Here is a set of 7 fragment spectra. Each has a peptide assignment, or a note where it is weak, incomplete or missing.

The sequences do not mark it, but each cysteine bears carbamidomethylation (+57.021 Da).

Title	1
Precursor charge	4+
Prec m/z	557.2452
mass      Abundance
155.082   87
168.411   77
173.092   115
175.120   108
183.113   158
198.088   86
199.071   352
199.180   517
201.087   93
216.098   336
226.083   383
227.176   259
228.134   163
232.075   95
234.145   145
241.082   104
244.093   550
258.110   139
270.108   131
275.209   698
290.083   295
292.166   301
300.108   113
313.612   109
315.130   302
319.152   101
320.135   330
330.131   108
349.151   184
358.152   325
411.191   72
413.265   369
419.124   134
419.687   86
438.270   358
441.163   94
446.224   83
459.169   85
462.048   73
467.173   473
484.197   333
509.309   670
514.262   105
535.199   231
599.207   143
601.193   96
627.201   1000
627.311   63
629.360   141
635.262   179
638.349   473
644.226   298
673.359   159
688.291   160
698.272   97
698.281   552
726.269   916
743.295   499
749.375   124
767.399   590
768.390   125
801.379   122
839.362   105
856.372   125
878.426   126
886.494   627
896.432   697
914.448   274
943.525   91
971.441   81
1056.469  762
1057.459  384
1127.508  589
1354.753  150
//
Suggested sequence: QAHM[+15.9949]CVLNEACEEEAYKK
Estimated confidence: 99%
Explained peaks:
275.209 y2
438.270 y3
509.309 y4
638.349 y5
767.399 y6
896.432 y7
1056.469 y8
1127.508 y9
484.197 b4
644.226 b5
743.295 b6
856.372 b7
749.375 y6-18
878.426 y7-18
319.152 b3-18
320.135 b3-17
467.173 b4-17
627.201 b5-17
313.612 b5-18^2+
726.269 b6-17
839.362 b7-17
419.687 b7-18^2+
173.092 EA-28 internal
201.087 EA internal
216.098 NE-28 internal
226.083 NE-18 internal
228.134 LN internal
232.075 AC internal
244.093 NE internal
290.083 CE internal
292.166 YK internal
315.130 NEA internal
330.131 EEA internal
419.124 CEE internal
459.169 EEEA internal

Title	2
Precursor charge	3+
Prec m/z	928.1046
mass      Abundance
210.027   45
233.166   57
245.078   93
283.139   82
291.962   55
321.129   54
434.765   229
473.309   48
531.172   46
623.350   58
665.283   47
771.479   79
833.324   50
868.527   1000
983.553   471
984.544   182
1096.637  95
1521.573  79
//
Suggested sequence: ISIGDEYDADEDESFIDPGQINLVK
Estimated confidence: 60%
Explained peaks:
473.309 y4
771.479 y7
868.527 y8
434.765 y8^2+
983.553 y9
1096.637 y10
245.078 DE internal
283.139 PGQ internal
623.350 PGQINL internal

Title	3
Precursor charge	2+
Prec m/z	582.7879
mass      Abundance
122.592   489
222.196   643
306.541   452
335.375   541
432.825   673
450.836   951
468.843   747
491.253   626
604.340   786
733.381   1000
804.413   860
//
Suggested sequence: VNM[+15.9949]AELTSQR
Estimated confidence: 90%
Explained peaks:
491.253 y4
604.340 y5
733.381 y6
804.413 y7

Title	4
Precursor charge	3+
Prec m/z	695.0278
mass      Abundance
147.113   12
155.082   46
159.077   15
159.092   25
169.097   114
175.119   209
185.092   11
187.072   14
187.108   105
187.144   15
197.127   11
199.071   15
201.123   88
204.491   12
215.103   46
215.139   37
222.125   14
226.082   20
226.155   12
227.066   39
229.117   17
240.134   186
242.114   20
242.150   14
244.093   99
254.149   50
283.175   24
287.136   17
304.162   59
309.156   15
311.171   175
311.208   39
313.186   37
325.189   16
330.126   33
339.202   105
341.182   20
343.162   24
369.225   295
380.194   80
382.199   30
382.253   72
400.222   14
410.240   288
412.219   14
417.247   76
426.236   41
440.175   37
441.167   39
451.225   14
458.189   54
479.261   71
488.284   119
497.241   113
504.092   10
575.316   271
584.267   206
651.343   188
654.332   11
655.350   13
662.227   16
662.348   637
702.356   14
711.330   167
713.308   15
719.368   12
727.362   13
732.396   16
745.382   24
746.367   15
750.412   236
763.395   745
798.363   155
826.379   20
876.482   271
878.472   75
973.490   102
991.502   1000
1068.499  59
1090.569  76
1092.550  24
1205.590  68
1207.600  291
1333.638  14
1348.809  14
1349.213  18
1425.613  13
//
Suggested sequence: APAAVSPGVQDVDLTSSAIER
Estimated confidence: 99%
Explained peaks:
175.119 y1
304.162 y2
417.247 y3
488.284 y4
575.316 y5
662.348 y6
763.395 y7
382.199 y7^2+
876.482 y8
991.502 y9
1090.569 y10
1205.590 y11
1333.638 y12
745.382 y14^2+
169.097 b2
240.134 b3
311.171 b4
410.240 b5
651.343 b8
750.412 b9
878.472 b10
1092.550 b12
1207.600 b13
287.136 y2-17
400.222 y3-17
746.367 y7-17
973.490 y9-18
222.125 b3-18
479.261 b6-18
732.396 b9-18
283.175 a4
155.082 PG internal
159.077 SA internal
185.092 SP internal
187.108 VS internal
187.144 LT-28 internal
197.127 LT-18 internal
201.123 DL-28 internal
215.103 DV internal
215.139 LT internal
229.117 DL internal
242.114 SPG internal
242.150 AAV internal
244.093 QD internal
254.149 PGV internal
339.202 PAAV internal
341.182 VSPG internal
343.162 VQD internal
426.236 PAAVS internal
458.189 QDVD internal

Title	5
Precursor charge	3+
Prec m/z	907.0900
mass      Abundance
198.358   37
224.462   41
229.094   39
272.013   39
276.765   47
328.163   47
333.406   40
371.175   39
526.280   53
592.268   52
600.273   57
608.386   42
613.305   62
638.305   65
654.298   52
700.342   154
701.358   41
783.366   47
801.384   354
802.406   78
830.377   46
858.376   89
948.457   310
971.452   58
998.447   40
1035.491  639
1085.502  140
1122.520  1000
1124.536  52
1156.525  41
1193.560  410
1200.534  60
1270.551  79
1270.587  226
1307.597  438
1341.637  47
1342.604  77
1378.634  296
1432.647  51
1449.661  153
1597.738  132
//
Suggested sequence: GENVTHGYLNNAAANASSFTSSGFFR
Estimated confidence: 99%
Explained peaks:
526.280 y4
613.305 y5
700.342 y6
801.384 y7
948.457 y8
1035.491 y9
1122.520 y10
1193.560 y11
1307.597 y12
654.298 y12^2+
1378.634 y13
1449.661 y14
858.376 b8
971.452 b9
1085.502 b10
600.273 b11^2+
1270.587 b12
1341.637 b13
1597.738 b16
783.366 y7-18
1432.647 y14-17
830.377 a8
229.094 NN internal
328.163 NAAA internal

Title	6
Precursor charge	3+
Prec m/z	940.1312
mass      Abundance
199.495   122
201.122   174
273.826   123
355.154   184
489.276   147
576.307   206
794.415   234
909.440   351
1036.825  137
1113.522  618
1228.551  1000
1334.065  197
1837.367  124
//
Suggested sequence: ALSIGTNASFSVESLIDGFDFASTVNR
Estimated confidence: 60%
Explained peaks:
489.276 y4
576.307 y5
794.415 y7
909.440 y8
1113.522 y10
1228.551 y11
201.122 LS internal

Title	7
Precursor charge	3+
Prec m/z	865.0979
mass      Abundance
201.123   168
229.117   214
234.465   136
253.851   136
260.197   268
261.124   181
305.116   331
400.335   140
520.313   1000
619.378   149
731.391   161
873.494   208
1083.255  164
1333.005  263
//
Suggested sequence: EVIFEIVAEDLDEEDVEVPYIK
Estimated confidence: 60%
Explained peaks:
260.197 y2
520.313 y4
619.378 y5
229.117 b2
731.391 b6
201.123 a2
261.124 PY internal

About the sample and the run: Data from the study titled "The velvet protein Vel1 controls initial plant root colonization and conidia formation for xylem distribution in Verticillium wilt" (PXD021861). The sample was taken from Verticillium dahliae JR2. The peptides result from digestion with trypsin. Run on Q Exactive HF. Charge deconvolution was applied to those fragments whose charge was readable.